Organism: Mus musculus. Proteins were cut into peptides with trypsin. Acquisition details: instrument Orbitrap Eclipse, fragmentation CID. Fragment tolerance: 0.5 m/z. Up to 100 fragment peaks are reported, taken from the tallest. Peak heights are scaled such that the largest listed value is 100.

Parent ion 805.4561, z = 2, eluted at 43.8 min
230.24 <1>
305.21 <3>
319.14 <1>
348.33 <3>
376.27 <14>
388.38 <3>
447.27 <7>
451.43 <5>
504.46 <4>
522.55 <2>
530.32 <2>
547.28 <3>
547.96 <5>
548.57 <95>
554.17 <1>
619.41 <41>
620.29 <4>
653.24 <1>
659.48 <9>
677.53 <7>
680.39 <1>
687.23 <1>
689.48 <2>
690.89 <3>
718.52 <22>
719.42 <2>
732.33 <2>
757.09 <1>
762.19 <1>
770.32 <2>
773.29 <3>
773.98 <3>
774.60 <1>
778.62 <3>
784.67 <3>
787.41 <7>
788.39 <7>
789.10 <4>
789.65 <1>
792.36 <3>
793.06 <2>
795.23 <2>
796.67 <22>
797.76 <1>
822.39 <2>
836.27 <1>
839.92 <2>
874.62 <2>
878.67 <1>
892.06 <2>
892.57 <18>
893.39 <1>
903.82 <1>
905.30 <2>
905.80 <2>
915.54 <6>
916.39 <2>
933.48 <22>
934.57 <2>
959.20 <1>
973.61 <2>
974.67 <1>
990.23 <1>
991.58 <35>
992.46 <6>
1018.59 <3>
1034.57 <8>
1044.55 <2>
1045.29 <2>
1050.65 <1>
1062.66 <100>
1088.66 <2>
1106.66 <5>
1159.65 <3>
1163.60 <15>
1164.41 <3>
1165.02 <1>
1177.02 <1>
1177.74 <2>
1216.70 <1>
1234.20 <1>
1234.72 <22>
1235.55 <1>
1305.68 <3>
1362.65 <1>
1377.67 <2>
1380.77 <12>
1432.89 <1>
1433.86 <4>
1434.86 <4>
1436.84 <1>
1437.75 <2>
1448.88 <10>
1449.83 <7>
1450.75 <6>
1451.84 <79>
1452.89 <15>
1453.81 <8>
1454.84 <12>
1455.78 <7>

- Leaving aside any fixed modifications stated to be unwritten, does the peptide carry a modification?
  Yes, this peptide has a TMTpro tag on the N-terminus and a TMTpro tag on K10.

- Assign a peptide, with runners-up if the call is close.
  (+304.21)-AAGDVSQEPK(+304.21)
Probability correct: 0.99

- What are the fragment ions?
  451.43  y1 +K(+304.21)
548.57  y2 +P
677.53  y3 +E
892.57  y5 +SQ
991.58  y6 +V
1106.66  y7 +D
1163.60  y8 +G
1234.72  y9 +A
376.27  b1 +(+304.21)-A
447.27  b2 +A
504.46  b3 +G
619.41  b4 +D
718.52  b5 +V
933.48  b7 +SQ
1062.66  b8 +E
1159.65  b9 +P
659.48  y3-H2O
874.62  y5-H2O
973.61  y6-H2O
915.54  b7-H2O
1044.55  b8-H2O
348.33  a1
1034.57  a8
796.67  p-H2O²⁺
620.29  b4 13C
719.42  b5 13C
893.39  y5 13C
916.39  b7-H2O 13C
934.57  b7 13C
992.46  y6 13C
1164.41  y8 13C
1235.55  y9 13C

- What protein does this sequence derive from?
  High mobility group nucleosome-binding domain-containing protein 5 (Hmgn5, Q9JL35), residues 6 to 15.

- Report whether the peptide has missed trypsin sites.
  No site was missed.